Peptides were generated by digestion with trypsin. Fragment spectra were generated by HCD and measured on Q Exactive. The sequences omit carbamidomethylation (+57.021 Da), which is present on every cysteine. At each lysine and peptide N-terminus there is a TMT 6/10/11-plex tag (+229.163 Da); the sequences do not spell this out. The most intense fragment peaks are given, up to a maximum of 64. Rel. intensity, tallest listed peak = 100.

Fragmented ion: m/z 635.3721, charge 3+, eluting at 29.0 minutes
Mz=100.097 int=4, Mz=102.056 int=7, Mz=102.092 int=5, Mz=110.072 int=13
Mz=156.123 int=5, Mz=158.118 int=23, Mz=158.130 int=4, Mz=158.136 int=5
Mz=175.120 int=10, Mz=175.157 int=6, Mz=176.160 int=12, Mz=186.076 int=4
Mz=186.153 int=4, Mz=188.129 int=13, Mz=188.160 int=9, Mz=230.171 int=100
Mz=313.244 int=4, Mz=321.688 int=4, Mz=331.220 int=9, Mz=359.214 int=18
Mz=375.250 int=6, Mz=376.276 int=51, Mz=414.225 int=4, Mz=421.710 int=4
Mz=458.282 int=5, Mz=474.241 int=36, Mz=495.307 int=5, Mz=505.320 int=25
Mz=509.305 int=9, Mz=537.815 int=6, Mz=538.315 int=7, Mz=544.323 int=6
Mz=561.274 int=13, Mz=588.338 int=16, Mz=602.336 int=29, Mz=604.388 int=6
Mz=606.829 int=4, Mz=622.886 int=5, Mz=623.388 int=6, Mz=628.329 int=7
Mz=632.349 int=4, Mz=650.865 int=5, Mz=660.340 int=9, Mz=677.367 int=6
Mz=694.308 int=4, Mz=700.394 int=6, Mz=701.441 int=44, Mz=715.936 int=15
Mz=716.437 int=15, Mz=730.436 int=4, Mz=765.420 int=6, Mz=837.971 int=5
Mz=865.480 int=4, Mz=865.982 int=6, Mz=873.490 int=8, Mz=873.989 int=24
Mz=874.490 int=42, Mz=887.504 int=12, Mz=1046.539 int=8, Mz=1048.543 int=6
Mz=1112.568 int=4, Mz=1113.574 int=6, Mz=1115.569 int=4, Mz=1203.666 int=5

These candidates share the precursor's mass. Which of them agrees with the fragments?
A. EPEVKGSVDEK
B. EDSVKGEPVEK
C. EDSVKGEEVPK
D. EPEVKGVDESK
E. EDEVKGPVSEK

Candidate B: EDSVKGEPVEK. Series b and y, matched ions: 4 for A, 17 for B, 13 for C, 2 for D and 6 for E.

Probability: 99%
Interpreted peaks: 102.06 -> Imm-E, 230.17 -> whole tag, 331.22 -> a(1), 359.21 -> b(1), 376.28 -> y(1), 474.24 -> b(2), 505.32 -> y(2), 509.31 -> b(5)++, 537.82 -> b(6)++, 538.32 -> b(6)++ M+1, 561.27 -> b(3), 602.34 -> b(7)++, 604.39 -> y(3), 622.89 -> y(7)++, 623.39 -> y(7)++ M+1, 632.35 -> a(4), 650.87 -> b(8)++, 660.34 -> b(4), 700.39 -> b(9)++, 701.44 -> y(4), 715.94 -> y(9)++, 716.44 -> y(9)++ M+1, 887.50 -> y(6), 1203.67 -> b(7)